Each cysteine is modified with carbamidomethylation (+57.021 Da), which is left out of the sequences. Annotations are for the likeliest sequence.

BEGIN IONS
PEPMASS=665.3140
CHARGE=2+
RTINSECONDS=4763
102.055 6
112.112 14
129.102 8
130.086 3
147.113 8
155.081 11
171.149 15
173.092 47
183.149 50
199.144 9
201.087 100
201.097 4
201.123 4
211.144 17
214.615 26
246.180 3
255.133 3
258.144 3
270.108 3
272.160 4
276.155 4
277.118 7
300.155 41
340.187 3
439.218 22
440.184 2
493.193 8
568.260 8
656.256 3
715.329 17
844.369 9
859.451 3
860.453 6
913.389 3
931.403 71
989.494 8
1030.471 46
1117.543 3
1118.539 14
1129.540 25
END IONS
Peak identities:
immonium E 102.055
y1-H2O 129.102
y1-NH3 130.086
y1 147.113
internal VV-CO 171.149
a2 173.092
internal VV 199.144
b2 201.087
y2-H2O 258.144
a3 272.160
y2 276.155
internal EF 277.118
b3 300.155
y3 439.218
internal FEY 440.184
internal SEFE 493.193
y4 568.260
y5 715.329
y6 844.369
y7-H2O 913.389
y7 931.403
y8 1030.471
y9 1129.540
Assignment: AEVVSEFEYEK (99%)
Mods: none; Error: -0.1 ppm; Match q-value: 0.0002; Protein: Orn/DAP/Arg decarboxylase, family 2 (NAMH_0704, B9L907); Residues whose order the peaks leave open: A1-E2

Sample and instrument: Species of origin: Nautilia sp. PV-1. The sample: strain: PV-1; material: cells; genome: NZ_CP026530. Peptides were generated by digestion with trypsin. Measurements were performed with Q Exactive HF as the instrument.